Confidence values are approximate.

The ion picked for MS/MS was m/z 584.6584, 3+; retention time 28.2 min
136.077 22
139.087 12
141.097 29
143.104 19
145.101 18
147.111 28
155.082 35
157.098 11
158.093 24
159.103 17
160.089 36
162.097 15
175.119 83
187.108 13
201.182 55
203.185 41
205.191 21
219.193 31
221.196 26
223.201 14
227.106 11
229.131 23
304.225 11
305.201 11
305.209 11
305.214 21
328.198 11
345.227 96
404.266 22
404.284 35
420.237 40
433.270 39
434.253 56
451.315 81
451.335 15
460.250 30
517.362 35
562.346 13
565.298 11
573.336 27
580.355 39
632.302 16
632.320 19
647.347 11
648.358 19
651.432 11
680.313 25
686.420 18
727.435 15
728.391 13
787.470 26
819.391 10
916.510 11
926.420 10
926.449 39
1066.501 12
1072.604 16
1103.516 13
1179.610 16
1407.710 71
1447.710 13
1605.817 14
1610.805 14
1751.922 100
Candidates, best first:
  [+304.2054]-QTNYDVFEK[+304.2054], probability 0.90
Modifications: an iTRAQ 8-plex tag on the N-terminus and an iTRAQ 8-plex tag on K9; Molecular formula: C65[13C]14H122N18[15N]2O24; Monoisotopic mass: 1750.9351 Da; Bond coverage: 6 of 8; Protein: Small ribosomal subunit protein uS15m (Mrps15, Q9DC71); Location: 173-181; Protein's organism: Mus musculus; Measured neutral mass: 1750.953 Da
Assigned peaks: 136.08 -> imm Y; 305.21 -> whole tag; 433.27 -> b1; 451.32 -> y1; 562.35 -> y2-H2O; 580.36 -> y2; 648.36 -> b3; 727.44 -> y3; 926.45 -> b5

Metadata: Sampled organism(s): Mus musculus. Conditions of this sample: material: cultured fibroblast cells; time: 24 h treatment; medium: DMEM with 10% fetal bovine serum; mixed in run: normal NIH-3T3 and Ras-transformed NIH-3T3 cells treated with vehicle (DMSO), geldanamycin, PU-H71 or pochoxime A. The peptides come from proteins digested with trypsin. Mass spectrometer used: TripleTOF 5600.